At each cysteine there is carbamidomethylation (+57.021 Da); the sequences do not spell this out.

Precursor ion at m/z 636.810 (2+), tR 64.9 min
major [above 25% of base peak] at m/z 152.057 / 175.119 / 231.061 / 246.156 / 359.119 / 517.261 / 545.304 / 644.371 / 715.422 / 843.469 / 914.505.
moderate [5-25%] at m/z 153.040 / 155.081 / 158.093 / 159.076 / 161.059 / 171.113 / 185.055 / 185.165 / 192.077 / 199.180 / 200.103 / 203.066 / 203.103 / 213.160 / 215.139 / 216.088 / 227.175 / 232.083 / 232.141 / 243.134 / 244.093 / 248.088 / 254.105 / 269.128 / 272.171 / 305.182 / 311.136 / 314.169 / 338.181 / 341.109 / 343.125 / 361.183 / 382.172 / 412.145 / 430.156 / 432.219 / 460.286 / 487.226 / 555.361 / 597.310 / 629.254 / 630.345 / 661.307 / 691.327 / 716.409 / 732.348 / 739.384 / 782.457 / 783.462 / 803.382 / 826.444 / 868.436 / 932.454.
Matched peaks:
158.093 y1-NH3
171.113 internal AV
175.119 y1
185.165 internal VL-CO
200.103 internal QA
203.066 a2
213.160 internal VL
231.061 b2
244.093 internal DQ
246.156 y2
341.109 b3-H2O
359.119 b3
361.183 y3
412.145 b4-H2O
430.156 b4
432.219 y4
545.304 y5
629.254 b6
644.371 y6
826.444 y8-NH3
843.469 y8
914.505 y9
Peptide: DDQAQAVLADAR [high]
Mods: none | Explained intensity: 49% | Bond coverage: 9 of 11 | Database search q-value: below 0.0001 | From protein: 3-methyl-2-oxobutanoate hydroxymethyltransferase (panB, Q5LWP5) | Residues whose order the peaks leave open: Q5-A6

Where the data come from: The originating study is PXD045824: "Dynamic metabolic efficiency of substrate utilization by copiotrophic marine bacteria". Species in the dataset: Alteromonas macleodii and Ruegeria pomeroyi DSS-3. Sample details: strain: DSS-3; material: cells; medium: glucose + acetate. Digest: trypsin. Spectrometer: Orbitrap Fusion.